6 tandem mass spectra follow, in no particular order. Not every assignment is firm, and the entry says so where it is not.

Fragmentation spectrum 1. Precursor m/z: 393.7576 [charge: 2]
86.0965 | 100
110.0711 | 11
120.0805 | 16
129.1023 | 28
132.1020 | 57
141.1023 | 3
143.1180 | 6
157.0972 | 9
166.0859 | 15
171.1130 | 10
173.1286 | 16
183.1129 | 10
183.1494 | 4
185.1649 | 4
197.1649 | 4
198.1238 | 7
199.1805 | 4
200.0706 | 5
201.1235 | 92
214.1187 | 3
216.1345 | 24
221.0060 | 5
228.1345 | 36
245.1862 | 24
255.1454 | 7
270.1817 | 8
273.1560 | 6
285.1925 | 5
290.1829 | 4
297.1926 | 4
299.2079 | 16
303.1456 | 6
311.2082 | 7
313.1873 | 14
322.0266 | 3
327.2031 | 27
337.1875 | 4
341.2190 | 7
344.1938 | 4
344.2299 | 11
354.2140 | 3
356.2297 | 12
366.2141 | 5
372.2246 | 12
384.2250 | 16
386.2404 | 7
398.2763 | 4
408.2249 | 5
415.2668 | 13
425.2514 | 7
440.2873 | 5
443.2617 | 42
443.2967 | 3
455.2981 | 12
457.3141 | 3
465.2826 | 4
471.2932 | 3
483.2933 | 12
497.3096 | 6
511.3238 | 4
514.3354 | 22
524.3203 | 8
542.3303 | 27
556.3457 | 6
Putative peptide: SKGVAVLL (0.80); else KGVAVSLL (0.10)
Peak annotations for the leading candidate:
Imm-L/I	86.10
y_1	132.10
b_2-H2O	198.12
b_2	216.13
GVA internal	228.13
y_2	245.19
b_3-H2O	255.15
VAV internal	270.18
b_3	273.16
KGV internal	285.19
GVAV internal	327.20
a_4	344.23
b_4-H2O	354.21
KGVA internal	356.23
b_4	372.22
a_5	415.27
b_5-H2O	425.25
b_5	443.26
a_6	514.34
b_6-H2O	524.32
b_6	542.33

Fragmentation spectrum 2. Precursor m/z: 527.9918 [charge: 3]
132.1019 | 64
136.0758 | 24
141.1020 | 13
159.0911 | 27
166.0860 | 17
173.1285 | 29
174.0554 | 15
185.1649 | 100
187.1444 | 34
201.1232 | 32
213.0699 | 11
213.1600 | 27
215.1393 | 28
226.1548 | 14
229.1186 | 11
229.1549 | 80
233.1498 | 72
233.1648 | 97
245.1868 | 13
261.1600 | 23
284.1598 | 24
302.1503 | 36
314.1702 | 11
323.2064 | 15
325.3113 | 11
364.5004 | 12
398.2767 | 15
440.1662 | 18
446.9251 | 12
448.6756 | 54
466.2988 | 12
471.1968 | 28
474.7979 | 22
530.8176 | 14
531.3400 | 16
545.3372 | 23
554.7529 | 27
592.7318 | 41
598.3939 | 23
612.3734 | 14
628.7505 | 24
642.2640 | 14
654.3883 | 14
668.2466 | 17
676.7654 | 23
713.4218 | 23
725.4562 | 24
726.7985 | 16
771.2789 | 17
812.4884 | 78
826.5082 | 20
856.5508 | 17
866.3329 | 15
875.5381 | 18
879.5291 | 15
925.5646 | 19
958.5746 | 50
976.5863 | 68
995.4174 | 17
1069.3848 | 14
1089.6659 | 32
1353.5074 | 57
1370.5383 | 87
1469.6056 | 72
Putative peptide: none found

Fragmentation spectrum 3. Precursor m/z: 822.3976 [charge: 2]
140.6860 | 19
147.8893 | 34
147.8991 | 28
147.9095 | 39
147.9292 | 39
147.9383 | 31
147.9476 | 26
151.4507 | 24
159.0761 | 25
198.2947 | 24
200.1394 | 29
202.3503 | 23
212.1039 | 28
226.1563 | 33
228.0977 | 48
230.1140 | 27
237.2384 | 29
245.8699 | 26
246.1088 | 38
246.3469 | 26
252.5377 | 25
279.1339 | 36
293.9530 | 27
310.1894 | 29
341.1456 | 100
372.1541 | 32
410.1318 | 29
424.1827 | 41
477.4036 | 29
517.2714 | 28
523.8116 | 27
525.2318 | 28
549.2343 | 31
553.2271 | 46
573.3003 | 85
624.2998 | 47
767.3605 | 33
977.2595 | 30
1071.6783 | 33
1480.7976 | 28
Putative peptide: no confident match

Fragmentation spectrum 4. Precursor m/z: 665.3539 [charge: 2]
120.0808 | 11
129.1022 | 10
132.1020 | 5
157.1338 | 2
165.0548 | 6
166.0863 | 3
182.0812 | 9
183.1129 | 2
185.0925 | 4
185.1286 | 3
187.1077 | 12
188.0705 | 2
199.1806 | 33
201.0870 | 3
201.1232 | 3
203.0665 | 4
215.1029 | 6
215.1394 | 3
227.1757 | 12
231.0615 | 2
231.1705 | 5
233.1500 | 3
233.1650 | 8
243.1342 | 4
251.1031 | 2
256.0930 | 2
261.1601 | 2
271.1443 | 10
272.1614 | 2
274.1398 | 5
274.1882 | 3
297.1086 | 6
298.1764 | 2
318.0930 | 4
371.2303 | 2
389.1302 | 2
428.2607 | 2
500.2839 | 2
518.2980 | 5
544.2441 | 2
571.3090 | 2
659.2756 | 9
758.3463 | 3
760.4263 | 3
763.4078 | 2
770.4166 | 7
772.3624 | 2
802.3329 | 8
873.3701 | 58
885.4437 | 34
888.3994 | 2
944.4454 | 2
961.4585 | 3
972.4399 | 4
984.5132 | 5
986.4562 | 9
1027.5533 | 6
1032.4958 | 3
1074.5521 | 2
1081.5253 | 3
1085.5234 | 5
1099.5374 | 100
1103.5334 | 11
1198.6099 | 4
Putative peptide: LIASRNDDVDVL (0.98)
Molecular formula: C56H96N16O21
Mass error: -0.3 ppm
Protein: DUF4477 domain-containing protein (CELE_Y106G6G.1, G5ED74)
Taxon: Caenorhabditis elegans
Peak annotations:
y_1	132.10
IA-CO internal	157.13
IA internal	185.13
DV-CO internal	187.11
a_2	199.18
DD-CO internal	203.07
DV internal	215.10
b_2	227.18
DD internal	231.06
y_2	231.17
IAS internal	272.16
IASR internal	428.26
b_7	770.42
b_8	885.44
b_9	984.51
y_9	1032.50
b_10-H2O	1081.53
y_10-H2O	1085.52
b_10	1099.54
y_10	1103.53
b_11	1198.61

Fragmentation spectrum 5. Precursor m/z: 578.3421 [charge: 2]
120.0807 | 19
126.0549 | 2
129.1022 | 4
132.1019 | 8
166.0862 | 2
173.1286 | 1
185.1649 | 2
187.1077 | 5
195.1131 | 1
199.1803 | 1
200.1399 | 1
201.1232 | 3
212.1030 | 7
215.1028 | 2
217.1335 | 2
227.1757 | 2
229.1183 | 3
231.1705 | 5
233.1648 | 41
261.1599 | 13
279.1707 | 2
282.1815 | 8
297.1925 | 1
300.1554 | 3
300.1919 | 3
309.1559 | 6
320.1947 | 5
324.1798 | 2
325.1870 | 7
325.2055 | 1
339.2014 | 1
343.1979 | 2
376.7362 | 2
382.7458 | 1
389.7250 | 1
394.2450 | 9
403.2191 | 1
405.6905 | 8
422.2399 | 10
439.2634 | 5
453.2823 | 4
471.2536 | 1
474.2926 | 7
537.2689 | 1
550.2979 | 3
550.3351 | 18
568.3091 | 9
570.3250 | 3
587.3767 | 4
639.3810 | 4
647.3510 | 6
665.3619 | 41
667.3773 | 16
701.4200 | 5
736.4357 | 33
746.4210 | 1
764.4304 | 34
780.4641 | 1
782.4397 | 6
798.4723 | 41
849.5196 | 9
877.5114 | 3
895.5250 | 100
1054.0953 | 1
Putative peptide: IFPPNIKDVL (0.99)
Molecular formula: C56H90N12O14
Mass error: -0.3 ppm
Peak annotations:
Imm-F	120.08
y_1	132.10
DV-CO internal	187.11
PP internal	195.11
PN internal	212.10
DV internal	215.10
y_2	231.17
a_2	233.16
b_2	261.16
PPN internal	309.16
PNI internal	325.19
KDV internal	343.20
PPNI internal	422.24
y_8-H2O^2	439.26
PNIK internal	453.28
NIKD internal	471.25
y_4	474.29
PPNIK internal	550.34
PNIKD internal	568.31
y_5	587.38
b_6-NH3	665.36
PNIKDV internal	667.38
y_6	701.42
y_7-H2O	780.46
y_7	798.47
y_8-H2O	877.51
y_8	895.53

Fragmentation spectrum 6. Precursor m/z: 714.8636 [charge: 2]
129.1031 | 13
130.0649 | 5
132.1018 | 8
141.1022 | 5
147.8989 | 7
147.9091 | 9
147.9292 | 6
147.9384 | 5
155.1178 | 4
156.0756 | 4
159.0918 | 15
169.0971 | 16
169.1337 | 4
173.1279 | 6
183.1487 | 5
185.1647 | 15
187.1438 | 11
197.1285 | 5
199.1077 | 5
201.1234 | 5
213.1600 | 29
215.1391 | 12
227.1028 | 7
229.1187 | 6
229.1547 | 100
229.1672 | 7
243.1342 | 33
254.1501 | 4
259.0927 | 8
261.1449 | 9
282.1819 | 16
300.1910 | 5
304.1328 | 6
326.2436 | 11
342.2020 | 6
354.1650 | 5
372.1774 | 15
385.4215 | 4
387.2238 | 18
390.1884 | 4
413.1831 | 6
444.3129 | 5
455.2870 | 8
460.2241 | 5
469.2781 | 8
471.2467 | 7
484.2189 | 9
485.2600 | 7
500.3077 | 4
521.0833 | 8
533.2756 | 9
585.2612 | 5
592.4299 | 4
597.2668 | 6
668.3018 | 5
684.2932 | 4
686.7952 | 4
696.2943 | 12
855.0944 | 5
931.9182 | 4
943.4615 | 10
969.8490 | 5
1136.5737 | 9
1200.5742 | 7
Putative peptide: TKM[Oxidation]GVPSPEWAPL (0.80)
Peak annotations:
y_1	132.10
Imm-W	159.09
y_2	229.15
GVP internal	254.15
y_3-H2O	282.18
y_3	300.19
M[Oxidation]GV internal	304.13
PEW internal	413.18
b_5-CH4SO	469.28
PEWA internal	484.22
b_5	533.28
PSPEW internal	597.27
PSPEWA internal	668.30
b_9	943.46
b_11-CH4SO	1136.57
b_11	1200.57

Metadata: The analysed material came from Caenorhabditis elegans. The peptides result from digestion with chymotrypsin.